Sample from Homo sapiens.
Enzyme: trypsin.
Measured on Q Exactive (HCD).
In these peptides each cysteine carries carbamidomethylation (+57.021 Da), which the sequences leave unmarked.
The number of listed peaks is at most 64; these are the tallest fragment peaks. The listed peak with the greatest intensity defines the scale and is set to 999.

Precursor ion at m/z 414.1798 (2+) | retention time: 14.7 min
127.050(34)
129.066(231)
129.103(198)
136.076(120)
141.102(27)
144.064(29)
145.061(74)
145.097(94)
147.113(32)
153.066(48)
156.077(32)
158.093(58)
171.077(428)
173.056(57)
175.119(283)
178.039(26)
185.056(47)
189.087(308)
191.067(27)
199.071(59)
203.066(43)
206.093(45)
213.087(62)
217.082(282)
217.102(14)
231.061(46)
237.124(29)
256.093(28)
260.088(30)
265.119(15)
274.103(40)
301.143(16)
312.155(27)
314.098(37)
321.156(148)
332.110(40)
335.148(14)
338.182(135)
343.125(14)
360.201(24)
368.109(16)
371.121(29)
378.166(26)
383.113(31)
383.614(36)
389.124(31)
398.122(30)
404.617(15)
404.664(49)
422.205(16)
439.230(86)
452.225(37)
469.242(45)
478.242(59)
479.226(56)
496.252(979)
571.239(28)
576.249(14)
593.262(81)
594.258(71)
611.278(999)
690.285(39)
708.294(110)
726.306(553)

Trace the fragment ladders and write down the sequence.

The precursor sits at m/z 414.1798 with charge 2+, so the neutral mass is 826.345 Da.

y series, C-terminal residue first, counted from water plus a proton (19.018):
y1 175.119: +156.101 = R
y2 338.182: +163.063 = Y
y3 439.230: +101.048 = T
y4 496.252: +57.022 = G
y5 611.278: +115.026 = tentatively D
y6 726.306: +115.028 = D
From the last y ion to the intact peptide (MH+): 101.05 = T

b series, N-terminal residue first, counted from a proton (1.007):
b2 217.082: +216.075 = a mass that would fit D + T, or E + S
b3 332.110: +115.028 = tentatively D

The steps fix TD<115.028>GTYR, where a mass stands for residues that they leave open.

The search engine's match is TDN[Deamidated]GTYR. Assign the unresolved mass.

- N[Deamidated]: calculated 115.027, observed 115.028
Its calculated mass is 826.346 Da, and the precursor gives 826.345.

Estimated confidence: 99%
Fragment assignments: {"immonium Y": 136.076, "internal N[Deamidated]G-CO": 145.061, "y1-NH3": 158.093, "internal N[Deamidated]G": 173.056, "y1": 175.119, "a2": 189.087, "b2-H2O": 199.071, "internal DN[Deamidated]-CO": 203.066, "b2": 217.082, "internal DN[Deamidated]": 231.061, "internal TY-CO": 237.124, "internal N[Deamidated]GT-H2O": 256.093, "internal TY": 265.119, "internal N[Deamidated]GT": 274.103, "b3-H2O": 314.098, "y2-NH3": 321.156, "b3": 332.110, "y2": 338.182, "b4-H2O": 371.121, "y3-NH3": 422.205, "y3": 439.230, "y4-H2O": 478.242, "y4-NH3": 479.226, "y4": 496.252, "y5-H2O": 593.262, "y5-NH3": 594.258, "y5": 611.278, "y6-H2O": 708.294, "y6": 726.306}